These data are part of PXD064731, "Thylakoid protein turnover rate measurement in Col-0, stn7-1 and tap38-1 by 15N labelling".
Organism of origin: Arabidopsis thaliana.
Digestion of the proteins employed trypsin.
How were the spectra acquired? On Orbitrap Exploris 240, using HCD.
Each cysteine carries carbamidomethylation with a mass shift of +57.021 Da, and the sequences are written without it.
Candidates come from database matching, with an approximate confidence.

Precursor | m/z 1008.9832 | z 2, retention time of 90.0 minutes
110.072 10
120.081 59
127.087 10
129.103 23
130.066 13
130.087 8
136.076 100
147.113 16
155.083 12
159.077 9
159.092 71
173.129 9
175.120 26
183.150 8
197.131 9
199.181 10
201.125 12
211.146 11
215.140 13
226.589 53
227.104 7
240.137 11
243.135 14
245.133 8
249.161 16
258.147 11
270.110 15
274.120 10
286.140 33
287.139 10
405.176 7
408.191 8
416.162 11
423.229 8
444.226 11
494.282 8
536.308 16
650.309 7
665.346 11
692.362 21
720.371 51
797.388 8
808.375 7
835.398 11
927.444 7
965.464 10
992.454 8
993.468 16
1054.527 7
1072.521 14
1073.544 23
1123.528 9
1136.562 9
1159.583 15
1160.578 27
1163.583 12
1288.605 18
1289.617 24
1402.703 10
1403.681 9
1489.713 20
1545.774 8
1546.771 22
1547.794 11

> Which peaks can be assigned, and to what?
y1 +K: 147.113
y3 +FE: 423.229
y4 +L: 536.308
y5 +E: 665.346
y8 +PFY: 1072.521
y9 +S: 1159.583
y10 +E: 1288.605
y13 +GSL: 1545.774
b3 +IGD: 286.140
y1-H2O: 129.103
y1-NH3: 130.087
y8-H2O: 1054.527
a3: 258.147
int(PFY): 408.191
int(WGSL): 444.226
int(PFYELF): 797.388
immonium F: 120.081
immonium Y: 136.076
immonium W: 159.092
y10 isotope: 1289.617

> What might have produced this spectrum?
IGDWGSLESPFYELFEK
Estimated probability: 99%

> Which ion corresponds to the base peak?
m/z 136.076 corresponds to immonium Y, i.e. the immonium ion of tyrosine.